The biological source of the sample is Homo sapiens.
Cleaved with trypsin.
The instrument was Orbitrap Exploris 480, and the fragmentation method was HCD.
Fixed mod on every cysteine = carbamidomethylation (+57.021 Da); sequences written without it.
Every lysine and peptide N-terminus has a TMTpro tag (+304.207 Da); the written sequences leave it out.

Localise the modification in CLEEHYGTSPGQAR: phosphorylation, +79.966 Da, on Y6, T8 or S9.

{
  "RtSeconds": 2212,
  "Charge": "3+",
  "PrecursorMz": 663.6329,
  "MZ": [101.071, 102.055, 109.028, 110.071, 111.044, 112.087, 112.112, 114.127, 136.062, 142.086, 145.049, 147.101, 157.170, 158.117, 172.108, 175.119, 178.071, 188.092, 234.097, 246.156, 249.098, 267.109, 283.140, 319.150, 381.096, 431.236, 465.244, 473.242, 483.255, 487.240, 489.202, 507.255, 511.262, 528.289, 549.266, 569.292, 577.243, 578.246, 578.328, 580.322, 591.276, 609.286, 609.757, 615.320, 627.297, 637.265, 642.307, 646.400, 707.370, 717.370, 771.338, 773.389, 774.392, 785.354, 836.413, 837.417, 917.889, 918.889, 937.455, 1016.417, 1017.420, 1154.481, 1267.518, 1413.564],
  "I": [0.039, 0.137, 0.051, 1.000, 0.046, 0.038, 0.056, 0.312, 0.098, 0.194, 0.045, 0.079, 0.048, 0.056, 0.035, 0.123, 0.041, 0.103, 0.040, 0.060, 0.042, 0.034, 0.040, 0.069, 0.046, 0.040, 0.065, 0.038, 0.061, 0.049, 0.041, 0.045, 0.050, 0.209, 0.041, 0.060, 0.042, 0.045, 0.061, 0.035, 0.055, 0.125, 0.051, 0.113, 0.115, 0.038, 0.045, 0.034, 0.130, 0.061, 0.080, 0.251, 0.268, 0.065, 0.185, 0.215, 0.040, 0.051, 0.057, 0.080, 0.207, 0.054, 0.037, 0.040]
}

It sits on Y6: CLEEHY[+79.9663]GTSPGQAR. On the basis of b7^2+ at 637.265 and y8 at 773.389, the site that fits is Y6, not T8. Y6 accounts for y6 at 615.320, b7^2+ at 637.265 and y8 at 773.389, which S9 cannot do.

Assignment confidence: near certain
Matched peaks:
y1: 175.119
y2: 246.156
y4: 431.236
y5: 528.289
y6: 615.320
y8: 773.389
y9: 1016.417
y10^2+: 577.243
b1: 465.244
b2: 578.328
b3: 707.370
b4: 836.413
b5^2+: 487.240
b7^2+: 637.265
y5-NH3: 511.262
internal-EH-H2O: 249.098
internal-EH: 267.109
internal-PGQ: 283.140
internal-HY[+79.9663]: 381.096
immonium Q: 101.071
immonium E: 102.055
immonium H: 110.071
immonium R-NH3: 112.087